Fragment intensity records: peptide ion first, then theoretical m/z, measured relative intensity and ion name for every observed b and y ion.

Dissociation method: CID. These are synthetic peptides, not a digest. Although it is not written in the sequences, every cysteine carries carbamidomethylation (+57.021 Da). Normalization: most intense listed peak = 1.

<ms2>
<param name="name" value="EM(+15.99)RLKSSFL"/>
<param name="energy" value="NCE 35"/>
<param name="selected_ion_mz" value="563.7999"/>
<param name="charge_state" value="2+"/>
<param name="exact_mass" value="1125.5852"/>
<moz>273.639 277.085 279.170 366.202 381.202 424.718 425.761 433.186 453.234 498.253 499.279 546.270 581.329 674.365 694.413 761.397 848.429 850.515 995.498 997.550</moz>
<i>0.01 0.01 0.18 0.02 0.03 0.03 0.03 0.09 0.07 0.24 1.00 0.45 0.08 0.29 0.05 0.08 0.08 0.03 0.01 0.01</i>
<label>"b4++" "b2" "y2" "y3" "b6++" "b7++" "y7++" "b3" "y4" "b8++" "y8++" "b4" "y5" "b5" "y6" "b6" "b7" "y7" "b8" "y8"</label>
</ms2>

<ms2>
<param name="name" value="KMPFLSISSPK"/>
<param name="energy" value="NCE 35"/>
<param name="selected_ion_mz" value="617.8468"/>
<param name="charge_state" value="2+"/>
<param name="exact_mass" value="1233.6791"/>
<moz>244.166 260.143 266.160 309.178 309.676 331.198 357.195 366.219 409.236 418.230 439.753 488.279 496.268 504.264 531.314 544.794 553.799 617.348 618.346 704.380 731.430 817.464 878.498 904.496 975.551 991.528 1088.581 1106.591</moz>
<i>0.02 0.10 0.01 0.01 0.01 0.02 0.01 0.01 0.01 0.02 0.01 0.29 0.01 0.01 0.02 0.01 0.38 0.01 0.01 0.01 0.06 0.01 0.03 0.01 1.00 0.02 0.01 0.17</i>
<label>"y2" "b2" "y5++" "b5++" "y6++" "y3" "b3" "y7++" "b7++" "y4" "y8++" "y9++" "b9++" "b4" "y5" "b10++" "y10++" "b5" "y6" "b6" "y7" "b7" "y8" "b8" "y9" "b9" "b10" "y10"</label>
</ms2>

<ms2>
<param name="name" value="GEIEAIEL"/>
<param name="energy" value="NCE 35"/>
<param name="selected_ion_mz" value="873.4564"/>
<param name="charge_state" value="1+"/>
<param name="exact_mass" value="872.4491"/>
<moz>261.145 300.155 374.229 429.198 445.266 500.235 574.308 613.319 687.392 742.362 816.435</moz>
<i>0.01 0.05 0.01 0.03 0.02 0.20 0.03 0.89 0.02 1.00 0.01</i>
<label>"y2" "b3" "y3" "b4" "y4" "b5" "y5" "b6" "y6" "b7" "y7"</label>
</ms2>